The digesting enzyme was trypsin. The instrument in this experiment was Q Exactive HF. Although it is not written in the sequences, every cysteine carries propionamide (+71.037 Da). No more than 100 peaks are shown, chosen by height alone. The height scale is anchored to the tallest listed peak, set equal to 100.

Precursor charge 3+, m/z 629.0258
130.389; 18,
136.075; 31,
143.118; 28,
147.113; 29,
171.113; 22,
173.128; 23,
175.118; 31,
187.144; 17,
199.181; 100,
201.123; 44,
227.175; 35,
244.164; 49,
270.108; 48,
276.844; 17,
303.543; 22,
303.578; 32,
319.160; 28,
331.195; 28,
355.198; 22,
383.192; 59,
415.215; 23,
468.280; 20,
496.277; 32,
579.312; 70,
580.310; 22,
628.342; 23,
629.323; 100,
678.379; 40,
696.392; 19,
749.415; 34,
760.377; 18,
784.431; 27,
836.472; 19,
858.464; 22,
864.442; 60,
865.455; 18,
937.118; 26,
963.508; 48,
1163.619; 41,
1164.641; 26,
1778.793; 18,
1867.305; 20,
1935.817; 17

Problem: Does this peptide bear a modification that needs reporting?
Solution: Modifications to report: none.

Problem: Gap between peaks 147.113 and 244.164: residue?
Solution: That is a gap of 97.051, so it matches proline (P) (residue mass 97.053).

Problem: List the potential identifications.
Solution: LLPGDLITVVDAVTFSPK
Confidence: 0.99

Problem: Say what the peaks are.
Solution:
internal AV-CO 143.118
y1+ 147.113
internal AV 171.113
internal TV-CO 173.128
a2+ 199.181
internal TV 201.123
b2+ 227.175
y2+ 244.164
internal PGD 270.108
y3+ 331.195
internal LPGD 383.192
internal TVVD 415.215
a5+ 468.280
b5+ 496.277
y5+ 579.312
y5+ isotope 580.310
y6+ 678.379
y7+ 749.415
y8+ 864.442
y9+ 963.508
y11+ 1163.619

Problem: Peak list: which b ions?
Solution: b2 and b5.

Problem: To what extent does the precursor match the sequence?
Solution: A theoretical m/z of 629.0275 puts the error at -2.8 ppm.

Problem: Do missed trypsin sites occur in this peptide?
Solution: There are none.

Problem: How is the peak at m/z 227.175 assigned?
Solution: Ion b2+ is the peak at m/z 227.175: the first 2 residues (LL), charge 1+.